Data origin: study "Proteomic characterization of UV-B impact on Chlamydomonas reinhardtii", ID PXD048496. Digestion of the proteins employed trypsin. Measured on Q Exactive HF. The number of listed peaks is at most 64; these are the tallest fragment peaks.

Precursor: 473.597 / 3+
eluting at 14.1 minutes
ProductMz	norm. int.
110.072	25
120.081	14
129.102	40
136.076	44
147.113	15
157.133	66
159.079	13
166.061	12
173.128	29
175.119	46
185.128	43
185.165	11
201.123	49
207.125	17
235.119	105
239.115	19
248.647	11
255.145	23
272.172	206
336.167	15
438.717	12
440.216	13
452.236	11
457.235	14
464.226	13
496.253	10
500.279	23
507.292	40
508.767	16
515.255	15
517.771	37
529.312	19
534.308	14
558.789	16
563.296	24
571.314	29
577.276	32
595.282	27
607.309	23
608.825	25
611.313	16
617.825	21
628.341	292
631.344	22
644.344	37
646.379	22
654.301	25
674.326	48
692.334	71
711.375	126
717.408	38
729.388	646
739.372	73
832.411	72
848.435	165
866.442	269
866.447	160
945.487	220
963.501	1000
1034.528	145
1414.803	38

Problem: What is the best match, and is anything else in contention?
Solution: LASLAPHTGAVEPR (0.99)

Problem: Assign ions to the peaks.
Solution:
110.072 → Imm-H
157.133 → a2
173.128 → internal SL-CO
175.119 → y1
185.128 → b2
201.123 → internal SL
207.125 → internal PH-CO
235.119 → internal PH
239.115 → internal HT
255.145 → y2-NH3
272.172 → y2
336.167 → internal PHT
464.226 → internal PHTGA
500.279 → y4
508.767 → y10-H2O^2
517.771 → y10^2
563.296 → internal PHTGAV
571.314 → y5
608.825 → y12-H2O^2
611.313 → y6-NH3
617.825 → y12^2
628.341 → y6
644.344 → y13-H2O^2
711.375 → y7-H2O
729.388 → y7
848.435 → y8-H2O
866.447 → y8
945.487 → y9-H2O
963.501 → y9
1034.528 → y10

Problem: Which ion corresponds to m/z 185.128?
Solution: Peak m/z 185.128 -> b2: the first 2 residues (LA), charge 1+.